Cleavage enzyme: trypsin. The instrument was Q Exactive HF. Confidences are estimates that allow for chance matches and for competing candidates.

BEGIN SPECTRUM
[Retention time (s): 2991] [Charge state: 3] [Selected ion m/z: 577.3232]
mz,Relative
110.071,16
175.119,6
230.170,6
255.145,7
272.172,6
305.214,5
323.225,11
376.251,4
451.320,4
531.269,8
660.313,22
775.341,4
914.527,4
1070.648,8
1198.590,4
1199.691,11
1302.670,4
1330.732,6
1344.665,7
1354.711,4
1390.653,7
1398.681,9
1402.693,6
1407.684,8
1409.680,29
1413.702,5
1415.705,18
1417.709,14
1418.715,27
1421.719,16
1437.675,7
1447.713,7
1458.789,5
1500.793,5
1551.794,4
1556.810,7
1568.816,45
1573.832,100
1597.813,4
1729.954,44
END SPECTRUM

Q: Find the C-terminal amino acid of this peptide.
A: That is arginine (R).

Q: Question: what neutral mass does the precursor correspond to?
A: In daltons, 1728.948, from (m/z − 1.00728) × 3.

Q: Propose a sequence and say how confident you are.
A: [+304.2071]-AFK[+304.2071]DEMQPR
Confidence: very high, 99%

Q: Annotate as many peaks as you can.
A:
175.12: y1
272.17: y2
531.27: y4
660.31: y5
775.34: y6
1354.71: y8
376.25: b1
1070.65: b4
1199.69: b5
1330.73: b6
1458.79: b7
255.15: y2-NH3
1729.95: prec
305.21: intact tag